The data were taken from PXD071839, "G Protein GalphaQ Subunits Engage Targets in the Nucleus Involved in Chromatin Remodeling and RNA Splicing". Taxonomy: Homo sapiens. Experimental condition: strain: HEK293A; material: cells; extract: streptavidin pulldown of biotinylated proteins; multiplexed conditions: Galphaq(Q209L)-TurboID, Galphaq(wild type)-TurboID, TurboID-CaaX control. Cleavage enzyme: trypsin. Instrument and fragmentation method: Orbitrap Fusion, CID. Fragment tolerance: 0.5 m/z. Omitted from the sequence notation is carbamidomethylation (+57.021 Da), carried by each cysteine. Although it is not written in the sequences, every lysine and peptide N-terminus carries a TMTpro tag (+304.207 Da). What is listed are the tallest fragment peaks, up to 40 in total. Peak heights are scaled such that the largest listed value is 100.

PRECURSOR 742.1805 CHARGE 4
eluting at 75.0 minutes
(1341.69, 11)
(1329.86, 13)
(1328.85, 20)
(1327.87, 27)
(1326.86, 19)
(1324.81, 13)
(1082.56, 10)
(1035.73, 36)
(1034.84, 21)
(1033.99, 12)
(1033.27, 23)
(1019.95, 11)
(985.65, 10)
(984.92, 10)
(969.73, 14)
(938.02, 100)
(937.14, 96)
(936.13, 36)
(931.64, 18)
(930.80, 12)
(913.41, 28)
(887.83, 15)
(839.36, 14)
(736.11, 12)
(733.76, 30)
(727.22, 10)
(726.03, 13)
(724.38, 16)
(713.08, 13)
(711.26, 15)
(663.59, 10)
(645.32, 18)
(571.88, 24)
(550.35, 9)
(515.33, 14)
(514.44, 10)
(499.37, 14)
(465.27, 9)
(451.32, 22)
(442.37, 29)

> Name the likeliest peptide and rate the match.
#1 ESHTAVVYTEKDNKK (0.99)

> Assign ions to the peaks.
442.37 -> y2^2; 451.32 -> y1; 465.27 -> b6^2; 499.37 -> y3^2; 711.26 -> b10^2; 713.08 -> y10^3; 969.73 -> y8^2; 984.92 -> b12^2; 1033.27 -> b13-H2O^2

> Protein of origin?
Host cell factor 1 (HCFC1, P51610), residues 201 to 215.

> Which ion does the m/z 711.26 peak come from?
The signal at m/z 711.26 is annotated b10^2: the first 10 residues (ESHTAVVYTE), charge 2+.

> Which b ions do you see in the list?
b6, b10 and b12.

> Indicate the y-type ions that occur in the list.
y1, y2, y3, y8 and y10.